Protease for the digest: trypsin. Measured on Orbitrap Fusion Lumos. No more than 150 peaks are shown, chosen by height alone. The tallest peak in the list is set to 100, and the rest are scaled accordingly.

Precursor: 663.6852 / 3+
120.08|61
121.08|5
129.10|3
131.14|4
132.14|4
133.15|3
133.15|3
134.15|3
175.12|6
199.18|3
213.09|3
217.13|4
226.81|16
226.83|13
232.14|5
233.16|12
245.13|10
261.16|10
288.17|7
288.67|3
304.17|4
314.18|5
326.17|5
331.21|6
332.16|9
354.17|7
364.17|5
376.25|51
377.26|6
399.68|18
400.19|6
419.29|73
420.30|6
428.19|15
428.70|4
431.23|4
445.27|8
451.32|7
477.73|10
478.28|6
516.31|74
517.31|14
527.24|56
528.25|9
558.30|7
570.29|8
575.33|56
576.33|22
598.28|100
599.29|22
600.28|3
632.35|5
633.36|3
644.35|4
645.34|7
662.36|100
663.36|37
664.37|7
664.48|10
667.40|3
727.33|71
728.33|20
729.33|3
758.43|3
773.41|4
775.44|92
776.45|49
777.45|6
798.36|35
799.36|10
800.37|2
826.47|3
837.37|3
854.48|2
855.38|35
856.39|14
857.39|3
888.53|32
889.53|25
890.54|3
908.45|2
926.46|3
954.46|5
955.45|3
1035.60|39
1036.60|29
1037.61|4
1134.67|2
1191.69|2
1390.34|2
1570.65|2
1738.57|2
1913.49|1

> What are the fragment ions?
175.12	y1
232.14	y2
331.21	y3
478.28	y4
575.33	y5
288.17	y5^2+
775.44	y7
888.53	y8
1035.60	y9
1134.67	y10
1191.69	y11
376.25	b1
527.24	b2
598.28	b3
727.33	b4
798.36	b5
855.38	b6
954.46	b7
314.18	y3-NH3
558.30	y5-NH3
644.35	y6-H2O
837.37	b6-H2O
570.29	a3
926.46	a7
217.13	PF-CO internal
233.16	FL-CO internal
245.13	PF internal
261.16	FL internal
304.17	GVF internal
332.16	SPF internal
431.23	SPFV internal
120.08	imm(F)
131.14	reporter ion
132.14	reporter ion
133.15	reporter ion
133.15	reporter ion
134.15	reporter ion
121.08	imm(F) isotope
288.67	y5^2+ isotope
377.26	b1 isotope
528.25	b2 isotope
576.33	y5 isotope
599.29	b3 isotope
600.28	b3 2nd isotope
728.33	b4 isotope
729.33	b4 2nd isotope
776.45	y7 isotope
777.45	y7 2nd isotope
799.36	b5 isotope
800.37	b5 2nd isotope
856.39	b6 isotope
857.39	b6 2nd isotope
889.53	y8 isotope
890.54	y8 2nd isotope
955.45	b7 isotope
1036.60	y9 isotope
1037.61	y9 2nd isotope

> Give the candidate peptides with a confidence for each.
(+304.21)-AC(+47.98)AEAGVFLISPFVGR (prob. 0.90)

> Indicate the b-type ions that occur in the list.
b1, b2, b3, b4, b5, b6 and b7.

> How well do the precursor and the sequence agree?
The computed m/z is 663.6860; the error is therefore -1.2 ppm.